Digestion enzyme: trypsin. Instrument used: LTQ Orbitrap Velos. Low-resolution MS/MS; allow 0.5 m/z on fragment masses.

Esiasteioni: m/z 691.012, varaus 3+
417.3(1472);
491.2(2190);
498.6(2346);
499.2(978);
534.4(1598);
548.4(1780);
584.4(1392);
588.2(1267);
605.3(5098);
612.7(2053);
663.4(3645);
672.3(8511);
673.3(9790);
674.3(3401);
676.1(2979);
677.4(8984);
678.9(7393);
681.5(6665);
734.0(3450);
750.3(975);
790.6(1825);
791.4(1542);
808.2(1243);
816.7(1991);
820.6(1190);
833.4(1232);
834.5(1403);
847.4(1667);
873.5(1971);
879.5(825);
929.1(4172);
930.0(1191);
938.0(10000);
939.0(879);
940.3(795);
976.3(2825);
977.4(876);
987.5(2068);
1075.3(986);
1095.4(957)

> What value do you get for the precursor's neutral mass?
Using (m/z − 1.00728) × 3, the mass is 2070.014 Da.

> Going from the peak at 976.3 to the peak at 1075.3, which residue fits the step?
gap=99.0; residue=valine (V); residue mass=99.1

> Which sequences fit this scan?
PVELWAHYVEELNSTQR
Match confidence: 99%

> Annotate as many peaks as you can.
938.0 is y15^2, 677.4 is b11^2, 605.3 is y5, 734.0 is b12^2, 976.3 is y8, 498.6 is b8^2, 491.2 is y4, 987.5 is y16^2, 612.7 is b10^2, 873.5 is y14^2, 548.4 is b9^2, 847.4 is y7, 417.3 is b7^2, 834.5 is b14^2, 588.2 is y5-NH3, 833.4 is b7, 1075.3 is y9, 1095.4 is b9, 977.4 is y8 13C

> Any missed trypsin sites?
There are none.

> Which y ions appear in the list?
y4, y5, y7, y8, y9, y14, y15 and y16.

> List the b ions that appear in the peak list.
b7, b8, b9, b10, b11, b12 and b14.

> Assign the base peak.
m/z 938.0 is assigned as y15^2, that is, the last 15 residues (ELWAHYVEELNSTQR), charge 2+.